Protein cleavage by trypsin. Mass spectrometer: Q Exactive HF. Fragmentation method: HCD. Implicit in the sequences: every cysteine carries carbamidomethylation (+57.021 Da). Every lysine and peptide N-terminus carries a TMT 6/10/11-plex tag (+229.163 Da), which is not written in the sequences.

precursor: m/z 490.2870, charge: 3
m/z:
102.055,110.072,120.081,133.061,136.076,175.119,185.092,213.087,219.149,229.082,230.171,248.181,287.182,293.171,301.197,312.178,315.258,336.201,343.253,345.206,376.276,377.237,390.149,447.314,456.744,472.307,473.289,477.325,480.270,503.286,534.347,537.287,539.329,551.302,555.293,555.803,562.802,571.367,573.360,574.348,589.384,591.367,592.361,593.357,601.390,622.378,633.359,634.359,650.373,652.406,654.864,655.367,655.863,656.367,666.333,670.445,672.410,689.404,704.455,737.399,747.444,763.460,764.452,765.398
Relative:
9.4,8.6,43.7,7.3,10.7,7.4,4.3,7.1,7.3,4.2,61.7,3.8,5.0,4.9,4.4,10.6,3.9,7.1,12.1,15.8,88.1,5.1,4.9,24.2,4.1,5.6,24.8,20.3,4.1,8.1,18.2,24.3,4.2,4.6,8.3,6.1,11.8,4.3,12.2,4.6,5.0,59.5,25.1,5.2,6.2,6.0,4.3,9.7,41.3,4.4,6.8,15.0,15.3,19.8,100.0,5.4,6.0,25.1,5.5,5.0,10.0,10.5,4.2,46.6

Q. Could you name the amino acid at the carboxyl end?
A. Residue: lysine (K).

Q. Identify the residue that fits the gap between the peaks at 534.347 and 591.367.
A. A gap of 57.020 fits glycine (G), residue mass 57.021.

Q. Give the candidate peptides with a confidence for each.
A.
  SYADVLGSAK | 99%

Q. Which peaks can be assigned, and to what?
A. [(666.333, "b4"), (376.276, "y1"), (230.171, "intact tag"), (591.367, "y4"), (765.398, "b5"), (447.314, "y2"), (534.347, "y3"), (573.360, "y4-H2O"), (136.076, "Imm-Y"), (704.455, "y5"), (287.182, "y4-H2O(2+)"), (574.348, "y4-NH3"), (551.302, "b3"), (480.270, "b2")]

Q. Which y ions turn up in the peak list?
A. y1, y2, y3, y4 and y5.

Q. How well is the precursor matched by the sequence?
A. The error is +3.6 ppm relative to the theoretical m/z of 490.2852.